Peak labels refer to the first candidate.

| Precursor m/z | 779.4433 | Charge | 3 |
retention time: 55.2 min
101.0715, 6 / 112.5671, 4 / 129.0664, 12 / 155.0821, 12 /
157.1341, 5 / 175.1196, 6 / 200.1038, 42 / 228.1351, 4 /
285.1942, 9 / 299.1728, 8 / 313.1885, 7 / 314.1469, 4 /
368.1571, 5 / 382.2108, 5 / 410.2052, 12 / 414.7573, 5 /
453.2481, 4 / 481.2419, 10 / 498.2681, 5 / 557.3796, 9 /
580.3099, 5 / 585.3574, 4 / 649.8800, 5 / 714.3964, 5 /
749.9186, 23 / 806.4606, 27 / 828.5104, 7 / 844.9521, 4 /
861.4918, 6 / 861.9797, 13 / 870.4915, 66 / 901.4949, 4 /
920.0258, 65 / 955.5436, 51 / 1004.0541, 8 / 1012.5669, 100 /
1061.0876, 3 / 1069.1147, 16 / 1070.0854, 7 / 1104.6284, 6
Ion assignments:
y1 175.1196
y5 557.3796
y7 828.5104
y7++ 414.7573
y10++ 585.3574
y11++ 649.8800
y12++ 714.3964
y13++ 749.9186
y14++ 806.4606
y15++ 870.4915
y16++ 920.0258
y17++ 955.5436
y18++ 1012.5669
y19++ 1069.1147
y20++ 1104.6284
b2 129.0664
b3 200.1038
b4 313.1885
b6 498.2681
y15-H2O++ 861.4918
y15-NH3++ 861.9797
y18-NH3++ 1004.0541
b5-NH3 410.2052
b6-NH3 481.2419
b7-NH3 580.3099
a2 101.0715
a4 285.1942
int. LN 228.1351
int. ALN 299.1728
Proposed sequence: GAALNAVQIAEELIDRDLVAVR, probability 0.99
PTMs: none
Monoisotopic mass: 2335.2860 Da
Precursor mass error: +9.5 ppm
Matched intensity: 90%
Measured neutral mass: 2335.308 Da
Stretches of unproven order: G1-A2, L13-D15, R16-D17, L18-V21

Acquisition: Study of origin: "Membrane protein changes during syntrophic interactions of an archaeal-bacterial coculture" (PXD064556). The study covers Nitratidesulfovibrio vulgaris str. Hildenborough and Methanococcus maripaludis S2. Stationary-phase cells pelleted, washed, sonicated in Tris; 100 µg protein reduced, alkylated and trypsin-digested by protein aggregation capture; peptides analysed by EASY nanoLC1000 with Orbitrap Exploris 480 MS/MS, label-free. The sample: material: whole cells; medium: CCMA medium, anaerobic, 37 °C; time: stationary phase. Digestion: trypsin. MS2 spectra: HCD, acquired on Orbitrap Exploris 480.